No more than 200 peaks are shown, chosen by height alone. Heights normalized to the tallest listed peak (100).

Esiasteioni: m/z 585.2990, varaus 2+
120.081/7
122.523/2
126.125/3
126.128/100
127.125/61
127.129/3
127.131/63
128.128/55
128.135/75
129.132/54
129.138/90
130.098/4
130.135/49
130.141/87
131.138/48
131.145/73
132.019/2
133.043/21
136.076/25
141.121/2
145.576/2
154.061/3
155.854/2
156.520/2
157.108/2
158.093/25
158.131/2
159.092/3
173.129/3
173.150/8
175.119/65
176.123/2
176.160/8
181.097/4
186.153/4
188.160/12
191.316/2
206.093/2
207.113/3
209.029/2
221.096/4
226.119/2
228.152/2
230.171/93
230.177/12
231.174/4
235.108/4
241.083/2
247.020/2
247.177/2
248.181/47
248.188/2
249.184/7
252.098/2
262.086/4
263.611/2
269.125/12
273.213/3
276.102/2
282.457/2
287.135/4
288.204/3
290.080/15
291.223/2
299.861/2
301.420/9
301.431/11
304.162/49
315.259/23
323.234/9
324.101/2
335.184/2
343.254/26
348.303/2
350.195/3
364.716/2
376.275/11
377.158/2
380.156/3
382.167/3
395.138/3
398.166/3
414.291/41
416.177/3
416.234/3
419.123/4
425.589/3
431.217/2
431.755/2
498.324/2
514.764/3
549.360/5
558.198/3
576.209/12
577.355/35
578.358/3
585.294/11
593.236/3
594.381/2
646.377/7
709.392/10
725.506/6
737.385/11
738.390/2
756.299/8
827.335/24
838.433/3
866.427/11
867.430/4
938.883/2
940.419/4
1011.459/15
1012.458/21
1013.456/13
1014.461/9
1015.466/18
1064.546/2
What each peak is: 175.119: y1, 304.162: y2, 593.236: y4, 756.299: y5, 827.335: y6, 343.254: b1, 414.291: b2, 577.355: b3, 737.385: b4, 866.427: b5, 157.108: y1-H2O, 158.093: y1-NH3, 287.135: y2-NH3, 416.177: y3-NH3, 576.209: y4-NH3, 315.259: a1, 549.360: a3, 709.392: a4, 838.433: a5, 585.294: parent++, 207.113: internal AY-CO, 235.108: internal AY, 262.086: internal C(cam)E-CO, 290.080: internal C(cam)E, 324.101: internal YC(cam), 395.138: internal AYC(cam), 419.123: internal C(cam)EE, 133.043: imm C(cam), 136.076: imm Y, 230.171: cleaved tag, 126.125: reporter ion, 126.128: reporter ion, 127.125: reporter ion, 127.129: reporter ion, 127.131: reporter ion, 128.128: reporter ion, 128.135: reporter ion, 129.132: reporter ion, 129.138: reporter ion, 130.135: reporter ion, 130.141: reporter ion, 131.138: reporter ion, 131.145: reporter ion, 176.123: y1 isotope, 231.174: cleaved tag isotope, 578.358: b3 isotope, 738.390: b4 isotope, 867.430: b5 isotope
First choice: (tmt)-IAYC(cam)EER (0.99)
Elemental formula: C47[13C]4H81N12[15N]O16S; Precursor mass error: +7.3 ppm; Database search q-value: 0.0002; Protein match: Selenoprotein P (Selenop, P70274); Residues: 165-171; Protein's organism: Mus musculus; Observed mass: 1168.583 Da; Order taken from the database: none

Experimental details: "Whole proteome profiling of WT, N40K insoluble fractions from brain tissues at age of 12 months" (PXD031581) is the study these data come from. Species sampled: Mus musculus. Experimental condition: run type: fraction series; material: hippocampus; time: 12 months of age; extract: RIPA-insoluble fraction (8 M urea, 2% SDS); tmt mix: wild type and N40K transgenic; fraction: 35. Proteins were subjected to digestion with trypsin. Recorded with HCD fragmentation (instrument: Q Exactive HF).